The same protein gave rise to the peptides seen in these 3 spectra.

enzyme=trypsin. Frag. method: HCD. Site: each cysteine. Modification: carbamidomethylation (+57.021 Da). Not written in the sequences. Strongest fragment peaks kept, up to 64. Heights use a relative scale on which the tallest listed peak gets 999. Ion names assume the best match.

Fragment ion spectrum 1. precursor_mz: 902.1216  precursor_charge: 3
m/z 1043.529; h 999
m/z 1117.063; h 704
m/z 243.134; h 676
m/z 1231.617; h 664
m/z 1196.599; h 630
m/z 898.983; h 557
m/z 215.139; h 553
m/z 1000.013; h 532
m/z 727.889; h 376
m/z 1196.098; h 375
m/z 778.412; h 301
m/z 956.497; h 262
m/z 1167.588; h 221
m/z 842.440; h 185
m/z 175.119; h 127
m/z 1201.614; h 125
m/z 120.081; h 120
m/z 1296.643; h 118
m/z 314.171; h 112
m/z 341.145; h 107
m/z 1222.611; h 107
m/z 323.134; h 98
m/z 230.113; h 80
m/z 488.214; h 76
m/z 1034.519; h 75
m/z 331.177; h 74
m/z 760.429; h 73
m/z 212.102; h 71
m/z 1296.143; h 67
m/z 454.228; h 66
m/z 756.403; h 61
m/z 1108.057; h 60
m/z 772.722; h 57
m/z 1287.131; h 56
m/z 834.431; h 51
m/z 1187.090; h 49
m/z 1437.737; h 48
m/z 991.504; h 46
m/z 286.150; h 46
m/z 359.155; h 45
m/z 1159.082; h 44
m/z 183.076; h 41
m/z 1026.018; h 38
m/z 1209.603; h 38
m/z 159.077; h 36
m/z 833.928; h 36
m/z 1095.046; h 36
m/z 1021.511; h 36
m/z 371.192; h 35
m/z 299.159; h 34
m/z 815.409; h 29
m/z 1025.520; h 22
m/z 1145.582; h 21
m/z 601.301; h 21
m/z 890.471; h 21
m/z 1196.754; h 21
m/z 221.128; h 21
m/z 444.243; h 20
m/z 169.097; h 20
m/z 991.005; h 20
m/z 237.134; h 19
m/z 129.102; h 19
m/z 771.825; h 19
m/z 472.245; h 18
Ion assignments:
120.081,F immonium
159.077,internal GT
175.119,y1
212.102,internal QT-H2O
215.139,a2
230.113,internal QT
243.134,b2
286.150,y2-NH3
314.171,b3
359.155,internal EAGT
371.192,b4
454.228,b5-H2O
727.889,y14²⁺
760.429,y7
778.412,y15²⁺
833.928,y16-NH3²⁺
834.431,y16-NH3²⁺ isotope
842.440,y16²⁺
890.471,y17-NH3²⁺
898.983,y17²⁺
956.497,y18²⁺
991.005,y19-H2O²⁺
991.504,y19-NH3²⁺
1000.013,y19²⁺
1034.519,y20-H2O²⁺
1043.529,y20²⁺
1108.057,y21-H2O²⁺
1117.063,y21²⁺
1159.082,y22-NH3²⁺
1167.588,y22²⁺
1187.090,y23-H2O²⁺
1196.098,y23²⁺
1196.599,y23²⁺ isotope
1201.614,y12
1222.611,y24-H2O²⁺
1231.617,y24²⁺
1287.131,y25-H2O²⁺
1296.143,y25²⁺
1296.643,y25²⁺ isotope
1437.737,y14-NH3
Leading candidate: IEAGTFSSDLQTPRPGSAESALSVQR
Certainty: secure, 99%

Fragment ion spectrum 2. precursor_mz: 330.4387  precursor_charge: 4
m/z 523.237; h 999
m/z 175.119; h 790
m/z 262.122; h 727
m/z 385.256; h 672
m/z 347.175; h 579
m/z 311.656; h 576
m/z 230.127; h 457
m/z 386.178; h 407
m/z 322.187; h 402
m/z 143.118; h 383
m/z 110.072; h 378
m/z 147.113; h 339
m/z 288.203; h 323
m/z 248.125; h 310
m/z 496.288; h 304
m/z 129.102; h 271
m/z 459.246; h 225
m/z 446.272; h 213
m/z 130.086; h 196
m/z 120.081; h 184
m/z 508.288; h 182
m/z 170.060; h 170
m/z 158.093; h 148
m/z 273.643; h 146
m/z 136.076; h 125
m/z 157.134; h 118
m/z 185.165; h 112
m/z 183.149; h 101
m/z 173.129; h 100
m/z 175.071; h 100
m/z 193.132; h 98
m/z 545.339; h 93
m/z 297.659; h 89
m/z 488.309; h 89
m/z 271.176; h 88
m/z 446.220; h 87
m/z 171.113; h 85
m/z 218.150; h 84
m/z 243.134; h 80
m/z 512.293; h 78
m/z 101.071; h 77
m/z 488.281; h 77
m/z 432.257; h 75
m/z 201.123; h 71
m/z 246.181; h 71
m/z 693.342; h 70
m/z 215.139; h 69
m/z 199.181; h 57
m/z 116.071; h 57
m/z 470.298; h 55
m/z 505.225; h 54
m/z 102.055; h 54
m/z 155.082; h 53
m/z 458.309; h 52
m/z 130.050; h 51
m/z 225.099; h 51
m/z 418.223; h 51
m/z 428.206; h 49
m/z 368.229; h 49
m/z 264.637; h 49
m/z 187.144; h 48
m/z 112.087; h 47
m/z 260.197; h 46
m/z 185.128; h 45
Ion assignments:
101.071,Q immonium
110.072,H immonium
112.087,R-NH3 immonium
143.118,internal VA-CO
157.134,internal AL-CO
158.093,y1-NH3
171.113,internal VA
175.119,y1
185.128,internal AL
193.132,y3²⁺
262.122,b5²⁺
271.176,y2-NH3
288.203,y2
311.656,b6²⁺
347.175,b7²⁺
368.229,y3-NH3
385.256,y3
386.178,b4
496.288,y4-NH3
505.225,b5-H2O
523.237,b5
693.342,b7
Leading candidate: RGGDHVALQPLR
Certainty: secure, 99%

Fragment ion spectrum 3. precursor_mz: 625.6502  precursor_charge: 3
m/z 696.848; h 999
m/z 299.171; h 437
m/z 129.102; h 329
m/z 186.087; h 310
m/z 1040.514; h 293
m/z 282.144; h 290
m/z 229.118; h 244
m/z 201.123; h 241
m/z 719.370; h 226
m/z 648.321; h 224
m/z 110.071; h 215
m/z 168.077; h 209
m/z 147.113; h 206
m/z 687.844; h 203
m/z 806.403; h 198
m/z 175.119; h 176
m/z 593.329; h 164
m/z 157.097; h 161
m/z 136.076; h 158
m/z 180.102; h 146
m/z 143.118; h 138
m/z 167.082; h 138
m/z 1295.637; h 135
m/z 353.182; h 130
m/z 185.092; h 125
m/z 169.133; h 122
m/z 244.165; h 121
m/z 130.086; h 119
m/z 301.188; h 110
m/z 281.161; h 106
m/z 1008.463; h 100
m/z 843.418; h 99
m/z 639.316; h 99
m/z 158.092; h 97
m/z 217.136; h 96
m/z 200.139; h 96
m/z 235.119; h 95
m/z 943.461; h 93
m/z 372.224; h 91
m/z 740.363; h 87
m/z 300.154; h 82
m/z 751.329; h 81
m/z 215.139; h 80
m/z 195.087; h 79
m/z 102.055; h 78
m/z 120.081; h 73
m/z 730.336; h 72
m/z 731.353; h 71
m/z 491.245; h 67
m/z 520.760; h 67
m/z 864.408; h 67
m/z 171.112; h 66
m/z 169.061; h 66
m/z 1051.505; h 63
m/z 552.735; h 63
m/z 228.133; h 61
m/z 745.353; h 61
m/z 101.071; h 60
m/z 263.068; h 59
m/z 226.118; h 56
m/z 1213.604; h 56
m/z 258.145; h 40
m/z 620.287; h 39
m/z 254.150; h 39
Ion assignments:
101.071,a1
110.071,H immonium
129.102,y1-H2O
130.086,y1-NH3
136.076,Y immonium
143.118,internal GL-CO
147.113,y1
157.097,internal PS-CO
158.092,a2
167.082,internal PS-H2O
168.077,b2-H2O
169.061,b2-NH3
171.112,internal GL
185.092,internal PS
186.087,b2
226.118,internal AGP
235.119,internal PH
244.165,y2
281.161,b3-H2O
282.144,b3-NH3
299.171,b3
301.188,y3
353.182,internal PPGT
372.224,y4
520.760,y10²⁺
639.316,y13-H2O²⁺
648.321,y13²⁺
687.844,y14-H2O²⁺
696.848,y14²⁺
719.370,y7
731.353,y15-H2O²⁺
740.363,y15²⁺
806.403,y8
943.461,y9
1040.514,y10
1295.637,y13
Leading candidate: QGLPSPPGTPHSPSYAGPK
Certainty: secure, 99%

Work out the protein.
Palmitoyltransferase ZDHHC8 (ZDHHC8, Q9ULC8, Homo sapiens).

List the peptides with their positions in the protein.
IEAGTFSSDLQTPRPGSAESALSVQR (321-346), RGGDHVALQPLR (441-452), QGLPSPPGTPHSPSYAGPK (671-689).

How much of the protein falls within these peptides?
They cover 57 of 765 residues (7%).